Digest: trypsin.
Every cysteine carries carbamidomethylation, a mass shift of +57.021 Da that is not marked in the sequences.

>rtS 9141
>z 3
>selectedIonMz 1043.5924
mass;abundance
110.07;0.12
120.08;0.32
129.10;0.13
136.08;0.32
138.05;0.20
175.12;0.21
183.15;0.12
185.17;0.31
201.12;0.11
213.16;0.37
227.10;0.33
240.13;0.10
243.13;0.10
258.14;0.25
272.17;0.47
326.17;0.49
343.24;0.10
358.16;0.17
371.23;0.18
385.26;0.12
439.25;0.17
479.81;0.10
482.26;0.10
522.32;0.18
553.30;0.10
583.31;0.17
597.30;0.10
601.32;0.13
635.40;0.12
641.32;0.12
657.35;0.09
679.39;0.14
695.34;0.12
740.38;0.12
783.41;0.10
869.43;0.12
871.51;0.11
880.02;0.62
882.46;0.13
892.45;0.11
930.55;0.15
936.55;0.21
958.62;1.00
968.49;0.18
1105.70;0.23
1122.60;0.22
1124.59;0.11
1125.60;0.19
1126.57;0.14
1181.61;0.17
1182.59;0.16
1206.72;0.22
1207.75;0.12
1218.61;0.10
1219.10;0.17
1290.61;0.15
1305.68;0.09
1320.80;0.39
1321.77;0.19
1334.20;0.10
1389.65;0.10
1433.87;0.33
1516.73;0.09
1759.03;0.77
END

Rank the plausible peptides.
VLEDSLTELSGLIPEVINTFPILLHIPR [almost certain]

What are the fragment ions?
{"Imm-H": 110.07, "Imm-F": 120.08, "y(1)": 175.12, "a(2)": 185.17, "internal SL": 201.12, "b(2)": 213.16, "internal PE": 227.10, "internal LSG-H2O": 240.13, "internal LE": 243.13, "internal LSG": 258.14, "y(2)": 272.17, "internal PEV": 326.17, "internal LED": 358.16, "internal LSGL": 371.23, "y(3)": 385.26, "internal IPEV": 439.25, "y(8)++": 479.81, "y(4)": 522.32, "internal PEVIN": 553.30, "y(5)": 635.40, "b(6)": 657.35, "b(7)-H2O": 740.38, "b(8)-H2O": 869.43, "y(15)-NH3++": 871.51, "y(15)++": 880.02, "y(16)++": 936.55, "y(8)": 958.62, "y(9)": 1105.70, "b(11)-H2O": 1126.57, "y(10)": 1206.72, "y(11)": 1320.80, "y(12)": 1433.87, "y(15)": 1759.03}